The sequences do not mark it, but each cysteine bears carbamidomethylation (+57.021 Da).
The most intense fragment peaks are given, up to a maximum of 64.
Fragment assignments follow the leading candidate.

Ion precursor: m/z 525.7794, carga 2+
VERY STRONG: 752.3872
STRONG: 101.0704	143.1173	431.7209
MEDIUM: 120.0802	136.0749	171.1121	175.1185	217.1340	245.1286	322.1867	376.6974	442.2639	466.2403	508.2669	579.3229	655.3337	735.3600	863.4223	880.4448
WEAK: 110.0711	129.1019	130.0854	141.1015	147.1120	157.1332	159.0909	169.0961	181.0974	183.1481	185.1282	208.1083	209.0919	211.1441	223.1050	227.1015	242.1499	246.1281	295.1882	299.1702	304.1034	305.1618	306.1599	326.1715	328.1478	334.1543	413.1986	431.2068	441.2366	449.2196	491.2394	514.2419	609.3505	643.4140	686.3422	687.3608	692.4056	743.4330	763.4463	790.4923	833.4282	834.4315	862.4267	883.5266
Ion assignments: y1 (175.1185), y2 (322.1867), y3 (508.2669), y4 (655.3337), y5 (752.3872), y5²⁺ (376.6974), y6 (880.4448), b2 (171.1121), b3 (299.1702), y2-NH3 (305.1618), y3-NH3 (491.2394), y5-NH3 (735.3600), y6-NH3 (863.4223), a2 (143.1173), internal PF-CO (217.1340), internal LQ (242.1499), internal PF (245.1286), internal FW-CO (306.1599), internal FW (334.1543), internal PFW (431.2068), immonium Q (101.0704), immonium F (120.0802), immonium W (159.0909)
Leading candidate: GLQPFWFR (near certain)
Formula: C53H71N13O10
Monoisotopic mass: 1049.5447 Da
Intensity explained: 72%
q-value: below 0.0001
Protein: Proteasome component ECM29 (ECM29, P38737)
Neutral mass: 1049.544 Da
Order not shown by the fragments: G1-L2

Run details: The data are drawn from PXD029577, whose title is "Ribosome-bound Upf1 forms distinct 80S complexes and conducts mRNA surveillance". The sample was obtained from Saccharomyces cerevisiae. Sample details: method: Orbitrap Fusion Lumos, C-terminal FLAG tag dataset. The proteins underwent trypsin digestion.